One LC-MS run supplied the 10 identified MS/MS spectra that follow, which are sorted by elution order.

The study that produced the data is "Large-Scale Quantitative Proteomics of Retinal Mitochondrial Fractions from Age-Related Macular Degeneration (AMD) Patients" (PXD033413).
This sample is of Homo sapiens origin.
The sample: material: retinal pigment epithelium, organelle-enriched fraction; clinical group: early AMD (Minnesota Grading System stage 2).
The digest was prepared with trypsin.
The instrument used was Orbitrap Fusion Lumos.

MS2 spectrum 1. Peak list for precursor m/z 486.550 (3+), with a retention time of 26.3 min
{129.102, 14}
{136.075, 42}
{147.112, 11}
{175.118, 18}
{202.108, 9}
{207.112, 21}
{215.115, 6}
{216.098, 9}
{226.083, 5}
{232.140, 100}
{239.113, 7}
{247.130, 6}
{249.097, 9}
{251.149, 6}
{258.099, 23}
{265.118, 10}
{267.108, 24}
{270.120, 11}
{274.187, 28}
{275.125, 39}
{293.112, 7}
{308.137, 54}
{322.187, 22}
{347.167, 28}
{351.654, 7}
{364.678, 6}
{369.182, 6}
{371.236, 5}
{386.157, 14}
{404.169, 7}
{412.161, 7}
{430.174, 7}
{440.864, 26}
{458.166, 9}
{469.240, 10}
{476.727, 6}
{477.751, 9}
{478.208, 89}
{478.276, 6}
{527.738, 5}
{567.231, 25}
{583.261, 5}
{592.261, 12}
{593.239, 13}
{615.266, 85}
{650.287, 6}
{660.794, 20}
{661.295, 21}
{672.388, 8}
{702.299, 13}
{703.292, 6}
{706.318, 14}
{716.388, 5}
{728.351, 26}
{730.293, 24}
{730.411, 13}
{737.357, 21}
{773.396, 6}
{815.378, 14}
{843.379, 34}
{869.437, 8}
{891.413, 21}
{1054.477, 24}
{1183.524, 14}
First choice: HHEYYLHMDGR (confident)
Formula: C64H88N20O18S | Matched intensity: 75% | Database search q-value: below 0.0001 | Organism: Homo sapiens
Interpreted peaks:
{129.102, 14} = unknown
{136.075, 42} = immonium Y
{147.112, 11} = unknown
{175.118, 18} = y1
{202.108, 9} = unknown
{207.112, 21} = unknown
{215.115, 6} = y2-NH3
{216.098, 9} = unknown
{226.083, 5} = unknown
{232.140, 100} = y2
{239.113, 7} = HE-CO internal
{247.130, 6} = a2
{249.097, 9} = HE-H2O internal
{251.149, 6} = LH internal
{258.099, 23} = unknown
{265.118, 10} = EY-CO internal
{267.108, 24} = HE internal
{270.120, 11} = unknown
{274.187, 28} = unknown
{275.125, 39} = b2
{293.112, 7} = EY internal
{308.137, 54} = y5 2+
{322.187, 22} = unknown
{347.167, 28} = y3
{351.654, 7} = unknown
{364.678, 6} = y6 2+
{369.182, 6} = unknown
{371.236, 5} = unknown
{386.157, 14} = b3-H2O
{404.169, 7} = b3
{412.161, 7} = HEY-H2O internal
{430.174, 7} = HEY internal
{440.864, 26} = y10 3+
{458.166, 9} = unknown
{469.240, 10} = unknown
{476.727, 6} = unknown
{477.751, 9} = unknown
{478.208, 89} = y4
{478.276, 6} = unknown
{527.738, 5} = y8 2+
{567.231, 25} = b4
{583.261, 5} = y9-H2O 2+
{592.261, 12} = y9 2+
{593.239, 13} = HEYY internal
{615.266, 85} = y5
{650.287, 6} = unknown
{660.794, 20} = y10 2+
{661.295, 21} = y10 2+ M+1
{672.388, 8} = unknown
{702.299, 13} = a5
{703.292, 6} = unknown
{706.318, 14} = unknown
{716.388, 5} = unknown
{728.351, 26} = y6
{730.293, 24} = b5
{730.411, 13} = unknown
{737.357, 21} = unknown
{773.396, 6} = unknown
{815.378, 14} = a6
{843.379, 34} = b6
{869.437, 8} = unknown
{891.413, 21} = y7
{1054.477, 24} = y8
{1183.524, 14} = y9

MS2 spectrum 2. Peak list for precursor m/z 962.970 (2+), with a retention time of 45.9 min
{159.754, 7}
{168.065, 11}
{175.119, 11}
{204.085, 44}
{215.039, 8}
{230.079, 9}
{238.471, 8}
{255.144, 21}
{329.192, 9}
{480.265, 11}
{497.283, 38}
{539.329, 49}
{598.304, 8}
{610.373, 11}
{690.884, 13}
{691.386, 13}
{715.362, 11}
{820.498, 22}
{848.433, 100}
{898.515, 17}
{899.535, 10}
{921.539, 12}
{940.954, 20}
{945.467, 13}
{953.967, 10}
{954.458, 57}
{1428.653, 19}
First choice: NDGEESTDRTPLLPGAPR (probable)
Formula: C79H129N25O31 | Matched intensity: 70% | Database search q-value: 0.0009 | Organism: Homo sapiens
Interpreted peaks:
{159.754, 7} = unknown
{168.065, 11} = unknown
{175.119, 11} = y1
{204.085, 44} = unknown
{215.039, 8} = unknown
{230.079, 9} = b2
{238.471, 8} = unknown
{255.144, 21} = y2-NH3
{329.192, 9} = unknown
{480.265, 11} = y5-NH3
{497.283, 38} = y5
{539.329, 49} = y10 2+
{598.304, 8} = unknown
{610.373, 11} = y6
{690.884, 13} = y13 2+
{691.386, 13} = y13 2+ M+1
{715.362, 11} = unknown
{820.498, 22} = y8
{848.433, 100} = y16 2+
{898.515, 17} = unknown
{899.535, 10} = unknown
{921.539, 12} = y9
{940.954, 20} = unknown
{945.467, 13} = unknown
{953.967, 10} = precursor-H2O 2+
{954.458, 57} = precursor-NH3 2+
{1428.653, 19} = b13

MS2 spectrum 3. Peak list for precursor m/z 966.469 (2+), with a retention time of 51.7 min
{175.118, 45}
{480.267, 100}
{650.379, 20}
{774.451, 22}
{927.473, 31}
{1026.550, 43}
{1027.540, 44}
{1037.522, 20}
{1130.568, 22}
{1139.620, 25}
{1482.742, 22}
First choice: GYTQDNNIVNYGIPAHR (probable)
Formula: C84H126N26O27 | Matched intensity: 72% | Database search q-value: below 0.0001 | Organism: Homo sapiens
Interpreted peaks:
{175.118, 45} = y1
{480.267, 100} = y4
{650.379, 20} = y6
{774.451, 22} = unknown
{927.473, 31} = y8
{1026.550, 43} = y9
{1027.540, 44} = unknown
{1037.522, 20} = unknown
{1130.568, 22} = unknown
{1139.620, 25} = y10
{1482.742, 22} = y13

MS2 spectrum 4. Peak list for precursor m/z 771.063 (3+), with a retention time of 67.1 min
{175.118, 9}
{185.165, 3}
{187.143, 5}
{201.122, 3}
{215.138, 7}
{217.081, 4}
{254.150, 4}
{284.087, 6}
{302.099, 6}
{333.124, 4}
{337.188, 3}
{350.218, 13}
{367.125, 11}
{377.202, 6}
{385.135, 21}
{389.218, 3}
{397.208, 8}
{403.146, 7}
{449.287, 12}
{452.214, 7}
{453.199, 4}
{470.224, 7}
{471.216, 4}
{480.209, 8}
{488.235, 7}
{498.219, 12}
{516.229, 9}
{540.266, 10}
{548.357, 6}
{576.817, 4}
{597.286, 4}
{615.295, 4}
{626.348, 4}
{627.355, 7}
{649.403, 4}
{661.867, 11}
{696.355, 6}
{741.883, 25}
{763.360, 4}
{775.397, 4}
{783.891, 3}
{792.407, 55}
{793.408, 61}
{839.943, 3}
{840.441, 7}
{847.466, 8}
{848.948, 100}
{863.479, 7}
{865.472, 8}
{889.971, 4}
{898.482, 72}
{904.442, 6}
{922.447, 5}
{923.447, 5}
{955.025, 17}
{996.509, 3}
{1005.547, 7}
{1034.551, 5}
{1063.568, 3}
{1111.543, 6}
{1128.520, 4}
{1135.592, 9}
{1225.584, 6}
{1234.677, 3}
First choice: EGDTLVLTC[Carbamidomethyl]AVTGNPRPNQIR (confident)
Formula: C96H163N31O33S | Matched intensity: 65% | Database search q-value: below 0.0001 | Organism: Homo sapiens
Interpreted peaks:
{175.118, 9} = y1
{185.165, 3} = unknown
{187.143, 5} = TL-CO internal
{201.122, 3} = VT internal
{215.138, 7} = TL internal
{217.081, 4} = DT internal
{254.150, 4} = unknown
{284.087, 6} = b3-H2O
{302.099, 6} = b3
{333.124, 4} = TC[Carbamidomethyl]A internal
{337.188, 3} = unknown
{350.218, 13} = unknown
{367.125, 11} = unknown
{377.202, 6} = unknown
{385.135, 21} = b4-H2O
{389.218, 3} = unknown
{397.208, 8} = unknown
{403.146, 7} = b4
{449.287, 12} = unknown
{452.214, 7} = unknown
{453.199, 4} = unknown
{470.224, 7} = unknown
{471.216, 4} = unknown
{480.209, 8} = unknown
{488.235, 7} = a5
{498.219, 12} = b5-H2O
{516.229, 9} = b5
{540.266, 10} = unknown
{548.357, 6} = unknown
{576.817, 4} = y10 2+
{597.286, 4} = b6-H2O
{615.295, 4} = b6
{626.348, 4} = y11 2+
{627.355, 7} = y5
{649.403, 4} = unknown
{661.867, 11} = y12 2+
{696.355, 6} = unknown
{741.883, 25} = y13 2+
{763.360, 4} = unknown
{775.397, 4} = unknown
{783.891, 3} = y14-NH3 2+
{792.407, 55} = y14 2+
{793.408, 61} = unknown
{839.943, 3} = y15-H2O 2+
{840.441, 7} = y15-NH3 2+
{847.466, 8} = unknown
{848.948, 100} = y15 2+
{863.479, 7} = y7-NH3
{865.472, 8} = unknown
{889.971, 4} = y16-NH3 2+
{898.482, 72} = y16 2+
{904.442, 6} = unknown
{922.447, 5} = unknown
{923.447, 5} = unknown
{955.025, 17} = y17 2+
{996.509, 3} = unknown
{1005.547, 7} = y18 2+
{1034.551, 5} = y9-NH3
{1063.568, 3} = unknown
{1111.543, 6} = unknown
{1128.520, 4} = unknown
{1135.592, 9} = y10-NH3
{1225.584, 6} = unknown
{1234.677, 3} = unknown
Apparently also in the isolation window: VIHVVTSEMDNYEPGVYTEK (3+, m/z 770.70): b3 = 350.22 | y3 = 377.20 | b4 = 449.29 | y4 = 540.27 | b5 = 548.36 | b6 = 649.40 | y6 = 696.36 | y7 = 793.41 | b8 = 865.47 | y8 = 922.45 | b10 = 1111.54 | b11 = 1225.58

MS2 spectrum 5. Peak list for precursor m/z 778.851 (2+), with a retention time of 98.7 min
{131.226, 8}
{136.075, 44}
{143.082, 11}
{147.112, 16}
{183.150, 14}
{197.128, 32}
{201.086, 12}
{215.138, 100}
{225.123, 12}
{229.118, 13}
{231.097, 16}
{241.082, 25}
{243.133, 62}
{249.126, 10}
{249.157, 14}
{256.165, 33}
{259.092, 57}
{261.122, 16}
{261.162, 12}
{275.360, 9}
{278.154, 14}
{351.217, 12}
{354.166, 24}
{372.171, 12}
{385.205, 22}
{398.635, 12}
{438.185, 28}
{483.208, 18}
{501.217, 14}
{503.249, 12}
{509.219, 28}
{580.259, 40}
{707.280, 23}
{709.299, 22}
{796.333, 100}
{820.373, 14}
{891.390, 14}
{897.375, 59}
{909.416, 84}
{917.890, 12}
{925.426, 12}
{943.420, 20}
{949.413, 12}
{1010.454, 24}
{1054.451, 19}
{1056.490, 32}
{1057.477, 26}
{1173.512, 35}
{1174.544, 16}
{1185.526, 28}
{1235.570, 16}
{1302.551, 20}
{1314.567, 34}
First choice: EIEEFLSEAAC[Carbamidomethyl]MK (confident)
Formula: C66H105N15O24S2 | Matched intensity: 59% | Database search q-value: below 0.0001 | Organism: Homo sapiens
Interpreted peaks:
{131.226, 8} = unknown
{136.075, 44} = unknown
{143.082, 11} = AA internal
{147.112, 16} = y1
{183.150, 14} = unknown
{197.128, 32} = unknown
{201.086, 12} = EA internal
{215.138, 100} = a2
{225.123, 12} = b2-H2O
{229.118, 13} = unknown
{231.097, 16} = EE-CO internal
{241.082, 25} = EE-H2O internal
{243.133, 62} = b2
{249.126, 10} = unknown
{249.157, 14} = unknown
{256.165, 33} = unknown
{259.092, 57} = EE internal
{261.122, 16} = y2-NH3
{261.162, 12} = FL internal
{275.360, 9} = unknown
{278.154, 14} = y2
{351.217, 12} = unknown
{354.166, 24} = b3-H2O
{372.171, 12} = b3
{385.205, 22} = unknown
{398.635, 12} = unknown
{438.185, 28} = y3
{483.208, 18} = b4-H2O
{501.217, 14} = b4
{503.249, 12} = unknown
{509.219, 28} = y4
{580.259, 40} = y5
{707.280, 23} = unknown
{709.299, 22} = y6
{796.333, 100} = y7
{820.373, 14} = unknown
{891.390, 14} = unknown
{897.375, 59} = unknown
{909.416, 84} = y8
{917.890, 12} = unknown
{925.426, 12} = unknown
{943.420, 20} = unknown
{949.413, 12} = unknown
{1010.454, 24} = unknown
{1054.451, 19} = unknown
{1056.490, 32} = y9
{1057.477, 26} = unknown
{1173.512, 35} = unknown
{1174.544, 16} = unknown
{1185.526, 28} = y10
{1235.570, 16} = unknown
{1302.551, 20} = unknown
{1314.567, 34} = y11

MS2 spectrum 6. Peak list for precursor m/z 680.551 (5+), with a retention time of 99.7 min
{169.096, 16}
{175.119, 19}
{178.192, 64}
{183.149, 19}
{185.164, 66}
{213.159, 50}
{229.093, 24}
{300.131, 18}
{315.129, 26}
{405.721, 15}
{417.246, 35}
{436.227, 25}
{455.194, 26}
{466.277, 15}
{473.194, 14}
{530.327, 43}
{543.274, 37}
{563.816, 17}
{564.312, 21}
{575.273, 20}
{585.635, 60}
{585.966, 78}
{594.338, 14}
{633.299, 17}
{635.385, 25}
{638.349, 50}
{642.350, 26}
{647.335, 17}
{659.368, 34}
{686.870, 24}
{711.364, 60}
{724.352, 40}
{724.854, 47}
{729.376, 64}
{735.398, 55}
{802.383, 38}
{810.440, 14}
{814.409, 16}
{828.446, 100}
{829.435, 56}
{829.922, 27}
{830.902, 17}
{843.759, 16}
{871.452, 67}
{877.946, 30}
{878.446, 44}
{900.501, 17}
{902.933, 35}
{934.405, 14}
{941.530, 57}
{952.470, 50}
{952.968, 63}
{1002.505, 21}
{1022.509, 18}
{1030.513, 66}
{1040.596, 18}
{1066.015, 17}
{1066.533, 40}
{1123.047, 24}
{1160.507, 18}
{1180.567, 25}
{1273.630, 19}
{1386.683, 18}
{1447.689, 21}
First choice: KEVGEVSVLVNNAGVVSGHHLLEC[Carbamidomethyl]PDELIER (confident)
Formula: C146H240N42O49S | Matched intensity: 51% | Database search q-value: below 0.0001 | Organism: Homo sapiens
Interpreted peaks:
{169.096, 16} = unknown
{175.119, 19} = y1
{178.192, 64} = unknown
{183.149, 19} = unknown
{185.164, 66} = VL-CO internal
{213.159, 50} = VL internal
{229.093, 24} = NN internal
{300.131, 18} = NNA internal
{315.129, 26} = unknown
{405.721, 15} = b8-H2O 2+
{417.246, 35} = y3
{436.227, 25} = y7 2+
{455.194, 26} = unknown
{466.277, 15} = unknown
{473.194, 14} = unknown
{530.327, 43} = y4
{543.274, 37} = b5
{563.816, 17} = unknown
{564.312, 21} = unknown
{575.273, 20} = unknown
{585.635, 60} = unknown
{585.966, 78} = unknown
{594.338, 14} = unknown
{633.299, 17} = unknown
{635.385, 25} = unknown
{638.349, 50} = unknown
{642.350, 26} = b6
{647.335, 17} = unknown
{659.368, 34} = y5
{686.870, 24} = unknown
{711.364, 60} = b7-H2O
{724.352, 40} = unknown
{724.854, 47} = unknown
{729.376, 64} = b7
{735.398, 55} = unknown
{802.383, 38} = unknown
{810.440, 14} = b8-H2O
{814.409, 16} = unknown
{828.446, 100} = b8
{829.435, 56} = unknown
{829.922, 27} = unknown
{830.902, 17} = y13 2+
{843.759, 16} = unknown
{871.452, 67} = y7
{877.946, 30} = unknown
{878.446, 44} = unknown
{900.501, 17} = unknown
{902.933, 35} = y15 2+
{934.405, 14} = unknown
{941.530, 57} = b9
{952.470, 50} = y16 2+
{952.968, 63} = y16 2+ M+1
{1002.505, 21} = unknown
{1022.509, 18} = unknown
{1030.513, 66} = y18 2+
{1040.596, 18} = b10
{1066.015, 17} = y19 2+
{1066.533, 40} = unknown
{1123.047, 24} = y20 2+
{1160.507, 18} = y9
{1180.567, 25} = unknown
{1273.630, 19} = y10
{1386.683, 18} = y11
{1447.689, 21} = unknown

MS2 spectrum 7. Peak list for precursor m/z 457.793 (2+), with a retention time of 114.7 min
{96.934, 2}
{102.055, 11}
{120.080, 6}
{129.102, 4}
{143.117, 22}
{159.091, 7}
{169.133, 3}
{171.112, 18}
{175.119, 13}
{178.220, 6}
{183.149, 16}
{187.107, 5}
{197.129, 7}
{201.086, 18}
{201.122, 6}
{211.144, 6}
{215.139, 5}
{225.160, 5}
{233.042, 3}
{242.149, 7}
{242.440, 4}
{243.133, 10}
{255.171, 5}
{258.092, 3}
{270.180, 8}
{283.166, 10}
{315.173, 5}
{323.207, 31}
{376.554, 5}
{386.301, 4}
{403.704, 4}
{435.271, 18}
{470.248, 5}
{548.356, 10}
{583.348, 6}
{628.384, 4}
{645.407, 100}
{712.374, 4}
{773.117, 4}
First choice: GLVPILFR (confident)
Formula: C45H75N11O9 | Matched intensity: 64% | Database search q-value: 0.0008
Interpreted peaks:
{96.934, 2} = unknown
{102.055, 11} = unknown
{120.080, 6} = immonium F
{129.102, 4} = unknown
{143.117, 22} = a2
{159.091, 7} = unknown
{169.133, 3} = VP-CO internal
{171.112, 18} = b2
{175.119, 13} = y1
{178.220, 6} = unknown
{183.149, 16} = PI-CO internal
{187.107, 5} = unknown
{197.129, 7} = VP internal
{201.086, 18} = unknown
{201.122, 6} = unknown
{211.144, 6} = PI internal
{215.139, 5} = unknown
{225.160, 5} = unknown
{233.042, 3} = unknown
{242.149, 7} = unknown
{242.440, 4} = unknown
{243.133, 10} = unknown
{255.171, 5} = unknown
{258.092, 3} = unknown
{270.180, 8} = b3
{283.166, 10} = unknown
{315.173, 5} = unknown
{323.207, 31} = y5 2+
{376.554, 5} = unknown
{386.301, 4} = unknown
{403.704, 4} = unknown
{435.271, 18} = y3
{470.248, 5} = unknown
{548.356, 10} = y4
{583.348, 6} = unknown
{628.384, 4} = y5-NH3
{645.407, 100} = y5
{712.374, 4} = unknown
{773.117, 4} = unknown

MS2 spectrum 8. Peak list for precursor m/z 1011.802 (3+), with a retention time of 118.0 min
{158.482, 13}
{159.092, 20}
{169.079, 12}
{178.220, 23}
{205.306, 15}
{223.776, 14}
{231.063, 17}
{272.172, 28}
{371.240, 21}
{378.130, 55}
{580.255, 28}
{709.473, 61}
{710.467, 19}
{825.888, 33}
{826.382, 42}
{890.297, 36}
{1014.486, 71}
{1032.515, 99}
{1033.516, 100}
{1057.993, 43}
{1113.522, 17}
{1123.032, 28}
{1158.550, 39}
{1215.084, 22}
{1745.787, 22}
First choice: DDFLDLAESPNASDTEC[Carbamidomethyl]SDEIPLKVPR (probable)
Formula: C128H201N33O50S | Matched intensity: 31% | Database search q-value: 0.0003 | Organism: Homo sapiens
Interpreted peaks:
{158.482, 13} = unknown
{159.092, 20} = unknown
{169.079, 12} = unknown
{178.220, 23} = unknown
{205.306, 15} = unknown
{223.776, 14} = unknown
{231.063, 17} = b2
{272.172, 28} = y2
{371.240, 21} = y3
{378.130, 55} = b3
{580.255, 28} = unknown
{709.473, 61} = y6
{710.467, 19} = unknown
{825.888, 33} = unknown
{826.382, 42} = unknown
{890.297, 36} = unknown
{1014.486, 71} = y18 2+
{1032.515, 99} = unknown
{1033.516, 100} = unknown
{1057.993, 43} = unknown
{1113.522, 17} = y20-H2O 2+
{1123.032, 28} = unknown
{1158.550, 39} = unknown
{1215.084, 22} = unknown
{1745.787, 22} = unknown

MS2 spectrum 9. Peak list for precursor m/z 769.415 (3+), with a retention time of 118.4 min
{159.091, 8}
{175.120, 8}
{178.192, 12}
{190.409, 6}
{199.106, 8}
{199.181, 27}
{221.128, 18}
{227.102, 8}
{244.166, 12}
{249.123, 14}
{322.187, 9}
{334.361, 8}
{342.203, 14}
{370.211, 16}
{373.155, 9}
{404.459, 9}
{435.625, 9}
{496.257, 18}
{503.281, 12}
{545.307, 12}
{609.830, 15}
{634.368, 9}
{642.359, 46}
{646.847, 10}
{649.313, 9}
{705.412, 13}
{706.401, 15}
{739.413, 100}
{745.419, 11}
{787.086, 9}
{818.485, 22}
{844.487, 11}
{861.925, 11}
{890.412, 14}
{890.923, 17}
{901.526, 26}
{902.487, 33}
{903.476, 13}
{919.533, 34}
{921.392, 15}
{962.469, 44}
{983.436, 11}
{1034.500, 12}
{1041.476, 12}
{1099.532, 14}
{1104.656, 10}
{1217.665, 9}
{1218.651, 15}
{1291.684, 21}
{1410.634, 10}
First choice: ALAHLQALTPSMGLYPPPGFPK (probable)
Formula: C109H168N26O27S | Matched intensity: 47% | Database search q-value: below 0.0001 | Organism: Homo sapiens
Interpreted peaks:
{159.091, 8} = unknown
{175.120, 8} = unknown
{178.192, 12} = unknown
{190.409, 6} = unknown
{199.106, 8} = TP internal
{199.181, 27} = unknown
{221.128, 18} = unknown
{227.102, 8} = unknown
{244.166, 12} = y2
{249.123, 14} = unknown
{322.187, 9} = LAH internal
{334.361, 8} = unknown
{342.203, 14} = unknown
{370.211, 16} = y7 2+
{373.155, 9} = PSMG internal
{404.459, 9} = unknown
{435.625, 9} = unknown
{496.257, 18} = PPPGF internal
{503.281, 12} = unknown
{545.307, 12} = y5
{609.830, 15} = unknown
{634.368, 9} = b6
{642.359, 46} = y6
{646.847, 10} = unknown
{649.313, 9} = unknown
{705.412, 13} = b7
{706.401, 15} = unknown
{739.413, 100} = y7
{745.419, 11} = unknown
{787.086, 9} = unknown
{818.485, 22} = b8
{844.487, 11} = unknown
{861.925, 11} = unknown
{890.412, 14} = unknown
{890.923, 17} = unknown
{901.526, 26} = b9-H2O
{902.487, 33} = y8
{903.476, 13} = unknown
{919.533, 34} = b9
{921.392, 15} = unknown
{962.469, 44} = unknown
{983.436, 11} = unknown
{1034.500, 12} = unknown
{1041.476, 12} = unknown
{1099.532, 14} = unknown
{1104.656, 10} = unknown
{1217.665, 9} = unknown
{1218.651, 15} = unknown
{1291.684, 21} = b13
{1410.634, 10} = unknown

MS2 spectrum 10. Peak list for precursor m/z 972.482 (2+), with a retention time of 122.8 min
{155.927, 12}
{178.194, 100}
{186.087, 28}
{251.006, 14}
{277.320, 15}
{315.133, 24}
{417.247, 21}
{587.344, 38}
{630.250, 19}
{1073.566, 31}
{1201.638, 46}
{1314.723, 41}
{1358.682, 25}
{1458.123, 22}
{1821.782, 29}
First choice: NAEEWLQC[Carbamidomethyl]INVAVAQAK (probable)
Formula: C84H134N24O27S | Matched intensity: 53% | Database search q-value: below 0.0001 | Organism: Homo sapiens
Interpreted peaks:
{155.927, 12} = unknown
{178.194, 100} = unknown
{186.087, 28} = b2
{251.006, 14} = unknown
{277.320, 15} = unknown
{315.133, 24} = b3
{417.247, 21} = y4
{587.344, 38} = y6
{630.250, 19} = b5
{1073.566, 31} = y10
{1201.638, 46} = y11
{1314.723, 41} = y12
{1358.682, 25} = unknown
{1458.123, 22} = unknown
{1821.782, 29} = unknown